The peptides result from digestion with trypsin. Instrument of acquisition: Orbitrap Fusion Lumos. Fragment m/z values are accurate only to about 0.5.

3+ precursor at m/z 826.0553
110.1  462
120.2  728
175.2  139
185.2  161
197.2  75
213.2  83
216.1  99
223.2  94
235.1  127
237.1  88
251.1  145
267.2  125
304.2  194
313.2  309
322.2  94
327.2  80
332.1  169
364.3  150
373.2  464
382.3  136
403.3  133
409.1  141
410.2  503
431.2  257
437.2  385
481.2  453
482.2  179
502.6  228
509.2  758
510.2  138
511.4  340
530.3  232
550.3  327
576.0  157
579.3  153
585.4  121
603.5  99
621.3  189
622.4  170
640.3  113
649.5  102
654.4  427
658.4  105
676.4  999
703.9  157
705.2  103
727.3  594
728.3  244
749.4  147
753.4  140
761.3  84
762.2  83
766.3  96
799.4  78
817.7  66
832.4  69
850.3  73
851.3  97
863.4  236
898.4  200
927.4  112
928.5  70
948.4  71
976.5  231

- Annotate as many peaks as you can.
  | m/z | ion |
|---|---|
| 120.2 | immonium F |
| 727.3 | y6 |
| 373.2 | y3 |
| 110.1 | immonium H |
| 437.2 | b4 |
| 511.4 | b10++ |
| 550.3 | b5 |
| 621.3 | b6 |
| 364.3 | y6++ |
| 749.4 | b7 |
| 175.2 | y1 |
| 927.4 | y8 |
| 658.4 | b12++ |
| 649.5 | b12-H2O++ |
| 766.3 | b14-H2O++ |
| 850.3 | b8 |
| 832.4 | b8-H2O |

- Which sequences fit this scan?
  * DALHLAQTNGM(+15.99)FFSTVGC(+57.02)HPTR	very strong

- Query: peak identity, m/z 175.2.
  That peak, m/z 175.2, is y1: the last residue (R), charge 1+.

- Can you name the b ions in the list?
  b4, b5, b6, b7, b8, b10 and b12.

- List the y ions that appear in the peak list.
  y1, y3, y6 and y8.